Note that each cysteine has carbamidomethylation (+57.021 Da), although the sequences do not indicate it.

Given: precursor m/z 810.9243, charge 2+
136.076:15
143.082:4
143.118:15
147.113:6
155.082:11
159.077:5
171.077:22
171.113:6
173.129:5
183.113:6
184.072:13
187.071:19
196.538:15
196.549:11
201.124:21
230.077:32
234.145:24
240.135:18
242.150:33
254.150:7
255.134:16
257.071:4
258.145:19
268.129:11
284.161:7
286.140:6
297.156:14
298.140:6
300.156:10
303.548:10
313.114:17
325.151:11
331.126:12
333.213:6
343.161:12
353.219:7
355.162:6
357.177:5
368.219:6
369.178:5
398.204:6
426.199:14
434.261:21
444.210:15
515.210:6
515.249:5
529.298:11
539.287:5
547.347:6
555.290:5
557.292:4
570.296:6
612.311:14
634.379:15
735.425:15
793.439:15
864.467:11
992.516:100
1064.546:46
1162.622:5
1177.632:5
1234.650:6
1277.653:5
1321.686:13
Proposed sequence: ADLSGIAEETSLTVSK, 0.99
Modifications: none; Share of listed intensity explained: 40%; Bond coverage: 13 of 15; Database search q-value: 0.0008; Taxon: Equus caballus; Peptide ends: one end was not made by the enzyme
Labelled peaks:
136.076:15 n/a
143.082:4 n/a
143.118:15 n/a
147.113:6 y1
155.082:11 n/a
159.077:5 a2
171.077:22 n/a
171.113:6 n/a
173.129:5 n/a
183.113:6 n/a
184.072:13 n/a
187.071:19 b2
196.538:15 n/a
196.549:11 n/a
201.124:21 n/a
230.077:32 n/a
234.145:24 y2
240.135:18 int(LSG-H2O)
242.150:33 int(GIA)
254.150:7 n/a
255.134:16 n/a
257.071:4 n/a
258.145:19 int(LSG)
268.129:11 n/a
284.161:7 n/a
286.140:6 n/a
297.156:14 n/a
298.140:6 n/a
300.156:10 b3
303.548:10 n/a
313.114:17 n/a
325.151:11 n/a
331.126:12 n/a
333.213:6 y3
343.161:12 n/a
353.219:7 n/a
355.162:6 n/a
357.177:5 n/a
368.219:6 n/a
369.178:5 b4-H2O
398.204:6 n/a
426.199:14 b5-H2O
434.261:21 y4
444.210:15 b5
515.210:6 n/a
515.249:5 n/a
529.298:11 a6
539.287:5 b6-H2O
547.347:6 y5
555.290:5 n/a
557.292:4 b6
570.296:6 n/a
612.311:14 n/a
634.379:15 y6
735.425:15 y7
793.439:15 n/a
864.467:11 y8
992.516:100 n/a
1064.546:46 y10
1162.622:5 n/a
1177.632:5 y11
1234.650:6 y12
1277.653:5 n/a
1321.686:13 y13

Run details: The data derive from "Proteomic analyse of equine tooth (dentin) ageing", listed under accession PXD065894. The sample originates from Equus caballus. The sample: material: dentin. Proteins were cut into peptides with trypsin. Recorded on Q Exactive HF.